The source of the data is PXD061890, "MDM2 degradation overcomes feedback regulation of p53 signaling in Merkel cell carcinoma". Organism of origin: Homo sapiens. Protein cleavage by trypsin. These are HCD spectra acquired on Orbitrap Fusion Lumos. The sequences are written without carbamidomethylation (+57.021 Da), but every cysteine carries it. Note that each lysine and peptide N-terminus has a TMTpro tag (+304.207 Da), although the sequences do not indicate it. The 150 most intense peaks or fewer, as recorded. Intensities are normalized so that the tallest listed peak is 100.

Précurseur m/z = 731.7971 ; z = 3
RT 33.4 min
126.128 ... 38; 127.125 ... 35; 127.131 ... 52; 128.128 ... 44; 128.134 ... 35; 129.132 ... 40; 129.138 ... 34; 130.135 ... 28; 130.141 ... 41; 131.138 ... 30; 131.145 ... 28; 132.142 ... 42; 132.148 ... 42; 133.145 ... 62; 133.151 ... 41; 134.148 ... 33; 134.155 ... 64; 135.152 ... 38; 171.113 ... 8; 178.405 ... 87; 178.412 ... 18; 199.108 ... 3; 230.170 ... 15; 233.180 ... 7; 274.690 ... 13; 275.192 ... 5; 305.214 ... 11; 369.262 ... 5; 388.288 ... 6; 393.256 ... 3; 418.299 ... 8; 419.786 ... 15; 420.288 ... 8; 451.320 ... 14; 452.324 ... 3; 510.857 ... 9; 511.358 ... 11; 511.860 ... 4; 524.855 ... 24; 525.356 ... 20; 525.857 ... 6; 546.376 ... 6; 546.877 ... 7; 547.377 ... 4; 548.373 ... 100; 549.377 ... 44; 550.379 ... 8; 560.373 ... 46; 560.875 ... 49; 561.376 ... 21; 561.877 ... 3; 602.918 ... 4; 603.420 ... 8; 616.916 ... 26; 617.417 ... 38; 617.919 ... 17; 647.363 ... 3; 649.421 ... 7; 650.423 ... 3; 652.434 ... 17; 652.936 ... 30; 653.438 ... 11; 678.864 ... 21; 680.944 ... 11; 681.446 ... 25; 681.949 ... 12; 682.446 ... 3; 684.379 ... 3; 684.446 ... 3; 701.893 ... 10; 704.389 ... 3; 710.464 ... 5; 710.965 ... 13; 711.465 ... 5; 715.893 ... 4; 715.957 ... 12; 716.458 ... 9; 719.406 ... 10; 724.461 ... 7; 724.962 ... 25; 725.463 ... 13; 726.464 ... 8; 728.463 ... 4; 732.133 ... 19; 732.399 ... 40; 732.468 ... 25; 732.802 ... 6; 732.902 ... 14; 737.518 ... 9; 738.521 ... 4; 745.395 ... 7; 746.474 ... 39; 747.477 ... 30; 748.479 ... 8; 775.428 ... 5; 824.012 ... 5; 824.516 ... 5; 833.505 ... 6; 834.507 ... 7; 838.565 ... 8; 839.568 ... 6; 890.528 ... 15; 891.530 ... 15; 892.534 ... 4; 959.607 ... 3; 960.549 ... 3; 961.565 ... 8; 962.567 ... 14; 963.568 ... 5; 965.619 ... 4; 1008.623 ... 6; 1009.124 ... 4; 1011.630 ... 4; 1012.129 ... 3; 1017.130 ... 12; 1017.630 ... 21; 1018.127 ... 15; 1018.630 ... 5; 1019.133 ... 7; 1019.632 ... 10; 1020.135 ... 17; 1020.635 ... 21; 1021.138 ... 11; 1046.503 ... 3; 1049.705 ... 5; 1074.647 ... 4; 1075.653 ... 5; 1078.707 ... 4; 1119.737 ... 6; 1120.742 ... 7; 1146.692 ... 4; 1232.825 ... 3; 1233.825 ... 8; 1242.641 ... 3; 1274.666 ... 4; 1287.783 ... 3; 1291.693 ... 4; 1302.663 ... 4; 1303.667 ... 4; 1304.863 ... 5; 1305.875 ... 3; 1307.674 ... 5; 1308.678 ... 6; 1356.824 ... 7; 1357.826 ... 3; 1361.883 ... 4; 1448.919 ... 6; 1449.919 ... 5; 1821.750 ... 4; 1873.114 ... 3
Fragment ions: y1 +K 451.320, y2 +P 548.373, y2^2+ 274.690, y3 +T 649.421, y4 +P 746.474, y5 +S 833.505, y6 +G 890.528, y7 +A 961.565, y8 +L 1074.647, b1 +K 737.518, b1^2+ 369.262, b2 +T 838.565, b2^2+ 419.786, b4^2+ +PL 524.855, b5 +A 1119.737, b5^2+ 560.373, b6 +L 1232.825, b6^2+ 616.916, b7^2+ +A 652.434, b8^2+ +G 680.944, b9^2+ +S 724.461, y4-H2O 728.463, cleaved tag 305.214, reporter 126.128, reporter 127.125, reporter 127.131, reporter 128.128, reporter 128.134, reporter 129.132, reporter 129.138, reporter 130.135, reporter 130.141, reporter 131.138, reporter 131.145, reporter 132.142, reporter 132.148, reporter 133.145, reporter 133.151, reporter 134.148, reporter 134.155, reporter 135.152, y2^2+ isotope 275.192, b2^2+ isotope 420.288, y1 isotope 452.324, b4^2+ isotope 525.356, b4^2+ 2nd isotope 525.857, y2 isotope 549.377, y2 2nd isotope 550.379, b5^2+ isotope 560.875, b5^2+ 2nd isotope 561.376, b5^2+ 3rd isotope 561.877, b6^2+ isotope 617.417, b6^2+ 2nd isotope 617.919, y3 isotope 650.423, b1 isotope 738.521, y4 isotope 747.477, y4 2nd isotope 748.479, y5 isotope 834.507, b2 isotope 839.568, y6 isotope 891.530, y6 2nd isotope 892.534, y8 isotope 1075.653, b5 isotope 1120.742
Rank 1: KTPLALAGSPTPK (very strong, 99%)
Mods: only the fixed ones
Monoisotopic mass: 2192.3714 Da
Error: -0.9 ppm
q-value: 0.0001
Protein: Protein Wiz (WIZ, O95785)
Measured neutral mass: 2192.369 Da
Stretches of unproven order: P3-L4